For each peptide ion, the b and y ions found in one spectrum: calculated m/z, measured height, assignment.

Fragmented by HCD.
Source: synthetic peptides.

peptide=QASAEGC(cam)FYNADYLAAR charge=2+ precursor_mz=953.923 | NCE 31
175.119 <999> [y1+]
200.103 <411> [b2+]
246.156 <189> [y2+]
287.135 <194> [b3+]
317.193 <321> [y3+]
358.172 <147> [b4+]
430.277 <234> [y4+]
487.215 <26> [b5+]
544.236 <114> [b6+]
593.341 <551> [y5+]
704.267 <16> [b7+]
708.367 <241> [y6+]
775.341 <42> [y13++]
779.405 <404> [y7+]
851.335 <12> [b8+]
854.375 <33> [y15++]
893.448 <552> [y8+]
1014.399 <4> [b9+]
1056.511 <641> [y9+]
1203.579 <549> [y10+]
1363.610 <189> [y11+]
1420.631 <508> [y12+]
1549.674 <231> [y13+]
1620.711 <62> [y14+]
1707.743 <72> [y15+]
1778.780 <5> [y16+]

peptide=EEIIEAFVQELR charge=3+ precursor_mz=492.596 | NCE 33
175.119 <229> [y1+]
259.092 <181> [b2+]
273.156 <45> [y4++]
288.203 <400> [y2+]
322.690 <46> [y5++]
372.177 <158> [b3+]
417.246 <306> [y3+]
545.304 <999> [y4+]
614.303 <80> [b5+]
644.373 <431> [y5+]
685.340 <83> [b6+]
791.441 <137> [y6+]
862.478 <118> [y7+]
991.521 <75> [y8+]

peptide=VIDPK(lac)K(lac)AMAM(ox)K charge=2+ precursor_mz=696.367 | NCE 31
147.113 <72> [y1+]
213.160 <267> [b2+]
294.148 <246> [y2+]
328.187 <186> [b3+]
365.185 <120> [y3+]
384.193 <33> [y6++]
496.226 <56> [y4+]
532.778 <999> [y8++]
567.263 <217> [y5+]
590.291 <128> [y9++]
625.356 <17> [b5+]
767.379 <299> [y6+]
896.509 <14> [b7+]
967.495 <86> [y7+]
1027.549 <29> [b8+]
1064.548 <460> [y8+]
1179.575 <233> [y9+]

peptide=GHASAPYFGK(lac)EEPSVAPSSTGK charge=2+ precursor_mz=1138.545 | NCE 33
147.113 <384> [y1+]
195.088 <720> [b2+]
204.134 <140> [y2+]
266.125 <419> [b3+]
353.157 <270> [b4+]
392.214 <161> [y4+]
424.194 <306> [b5+]
576.299 <999> [y6+]
647.336 <524> [y7+]
684.310 <158> [b7+]
930.489 <560> [y10+]
1059.532 <147> [y11+]
1088.516 <131> [b10+]
1346.601 <165> [b12+]
1852.896 <232> [y17+]

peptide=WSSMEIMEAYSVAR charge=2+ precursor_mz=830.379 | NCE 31
175.119 <252> [y1+]
274.119 <157> [b2+]
345.224 <54> [y3+]
361.151 <232> [b3+]
432.257 <184> [y4+]
492.191 <32> [b4+]
595.320 <175> [y5+]
621.234 <63> [b5+]
650.307 <7> [y11++]
666.357 <428> [y6+]
734.318 <28> [b6+]
737.339 <15> [y13++]
795.400 <467> [y7+]
865.358 <5> [b7+]
926.440 <999> [y8+]
994.401 <18> [b8+]
1039.524 <515> [y9+]
1065.438 <5> [b9+]
1168.567 <432> [y10+]
1299.607 <151> [y11+]
1386.639 <380> [y12+]
1473.671 <217> [y13+]

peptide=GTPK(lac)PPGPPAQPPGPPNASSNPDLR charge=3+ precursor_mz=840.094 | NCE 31
159.076 <106> [b2+]
175.119 <471> [y1+]
202.119 <14> [y3++]
256.129 <9> [b3+]
288.203 <500> [y2+]
354.190 <7> [b7++]
456.245 <112> [b4+]
500.283 <26> [y4+]
535.765 <35> [y10++]
553.298 <103> [b5+]
584.291 <178> [y11++]
599.317 <33> [b12++]
612.802 <58> [y12++]
614.326 <89> [y5+]
661.328 <97> [y13++]
709.855 <999> [y14++]
724.880 <8> [b15++]
773.407 <5> [b16++]
773.884 <20> [y15++]
788.390 <90> [y7+]
859.427 <19> [y8+]
906.455 <127> [y18++]
973.470 <37> [y9+]
1032.019 <276> [y21++]
1070.522 <86> [y10+]
1100.573 <127> [b11+]
1167.575 <38> [y11+]
1224.597 <242> [y12+]
1321.650 <128> [y13+]
1351.700 <10> [b14+]
1418.702 <96> [y14+]

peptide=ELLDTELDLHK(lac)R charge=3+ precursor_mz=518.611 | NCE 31
175.119 <505> [y1+]
243.134 <307> [b2+]
256.651 <91> [y3++]
313.193 <283> [y4++]
370.706 <132> [y5++]
375.235 <241> [y2+]
427.248 <264> [y6++]
491.769 <147> [y7++]
512.294 <541> [y3+]
542.293 <610> [y8++]
572.293 <15> [b5+]
599.807 <999> [y9++]
625.378 <305> [y4+]
656.349 <420> [y10++]
740.405 <527> [y5+]
853.489 <407> [y6+]
982.532 <201> [y7+]
1083.579 <103> [y8+]
1198.606 <44> [y9+]